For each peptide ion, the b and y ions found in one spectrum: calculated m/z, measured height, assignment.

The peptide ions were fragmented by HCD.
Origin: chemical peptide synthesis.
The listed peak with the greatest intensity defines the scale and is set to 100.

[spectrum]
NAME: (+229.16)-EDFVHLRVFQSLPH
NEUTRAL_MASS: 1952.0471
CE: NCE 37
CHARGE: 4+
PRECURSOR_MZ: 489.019
  156.077;69 "y1"
  253.130;69 "y2"
  359.213;7 "b1"
  366.214;2 "y3"
  376.212;6 "b7³⁺"
  409.235;1 "b8³⁺"
  411.900;15 "y10³⁺"
  429.221;8 "b5²⁺"
  453.246;3 "y4"
  458.257;3 "b9³⁺"
  474.240;100 "b2"
  485.763;1 "b6²⁺"
  492.275;6 "y8²⁺"
  500.944;16 "b10³⁺"
  529.954;10 "b11³⁺"
  548.817;9 "y9²⁺"
  563.814;6 "b7²⁺"
  581.304;1 "y5"
  613.348;4 "b8²⁺"
  617.346;11 "y10²⁺"
  621.308;59 "b3"
  686.882;7 "b9²⁺"
  720.377;20 "b4"
  750.912;14 "b10²⁺"
  794.428;14 "b11²⁺"
  850.970;2 "b12²⁺"
  857.435;1 "b5"

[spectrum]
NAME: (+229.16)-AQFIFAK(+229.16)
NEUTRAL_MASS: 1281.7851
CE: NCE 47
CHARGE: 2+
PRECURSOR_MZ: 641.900
  301.207;75 "b1"
  376.276;33 "y1"
  429.266;100 "b2"
  447.313;31 "y2"
  576.334;68 "b3"
  594.381;31 "y3"
  689.418;27 "b4"
  707.465;10 "y4"
  836.487;9 "b5"
  854.534;5 "y5"
  907.524;2 "b6"
  982.592;1 "y6"

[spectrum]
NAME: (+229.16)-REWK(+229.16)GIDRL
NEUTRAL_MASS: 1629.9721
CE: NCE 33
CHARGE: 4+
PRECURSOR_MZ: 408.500
  132.102;12 "y1"
  193.639;16 "b1²⁺"
  258.161;16 "b2²⁺"
  258.661;5 "y4²⁺"
  288.203;35 "y2"
  351.200;3 "b3²⁺"
  353.555;6 "b4³⁺"
  372.562;8 "b5³⁺"
  372.896;3 "y7³⁺"
  403.230;28 "y3"
  410.257;5 "b6³⁺"
  448.599;100 "b7³⁺"
  465.800;42 "y6²⁺"
  500.633;6 "b8³⁺"
  516.314;8 "y4"
  558.340;6 "b5²⁺"
  558.840;22 "y7²⁺"
  573.336;48 "y5"
  623.361;8 "y8²⁺"
  672.395;5 "b7²⁺"
  701.393;5 "b3"

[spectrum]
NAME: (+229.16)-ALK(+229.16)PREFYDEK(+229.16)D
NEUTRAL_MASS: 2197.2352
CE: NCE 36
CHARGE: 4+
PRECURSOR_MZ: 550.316
  134.045;3 "y1"
  301.207;4 "b1"
  342.239;8 "b5³⁺"
  385.253;8 "b6³⁺"
  386.278;32 "b3²⁺"
  434.276;4 "b7³⁺"
  488.631;5 "b8³⁺"
  491.303;26 "y2"
  526.973;100 "b9³⁺"
  569.987;18 "b10³⁺"
  595.658;2 "y10³⁺"
  620.345;48 "y3"
  633.352;5 "y11³⁺"
  689.073;4 "b11³⁺"
  714.354;4 "y9²⁺"
  735.372;22 "y4"
  789.956;16 "b9²⁺"
  854.477;5 "b10²⁺"
  898.436;8 "y5"
  1045.504;4 "y6"
  1174.547;2 "y7"

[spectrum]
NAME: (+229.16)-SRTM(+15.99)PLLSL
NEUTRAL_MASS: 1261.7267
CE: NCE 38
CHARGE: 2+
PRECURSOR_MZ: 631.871
  132.102;25 "y1"
  219.134;100 "y2"
  317.202;5 "b1"
  332.218;9 "y3"
  361.197;22 "b4²⁺"
  409.723;9 "b5²⁺"
  466.265;85 "b6²⁺"
  473.303;9 "b2"
  522.807;51 "b7²⁺"
  542.355;11 "y5"
  566.323;27 "b8²⁺"
  574.351;5 "b3"
  721.386;5 "b4"
  931.523;9 "b6"
  1044.607;29 "b7"

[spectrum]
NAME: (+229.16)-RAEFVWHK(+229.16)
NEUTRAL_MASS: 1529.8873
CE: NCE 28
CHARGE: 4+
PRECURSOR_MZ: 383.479
  193.639;3 "b1²⁺"
  257.171;41 "y2²⁺"
  293.679;10 "b3²⁺"
  350.211;6 "y3²⁺"
  367.213;21 "b4²⁺"
  376.276;100 "y1"
  385.880;13 "b7³⁺"
  399.745;3 "y4²⁺"
  416.748;53 "b5²⁺"
  473.279;4 "y5²⁺"
  509.787;21 "b6²⁺"
  513.335;25 "y2"
  733.419;1 "b4"
  832.488;4 "b5"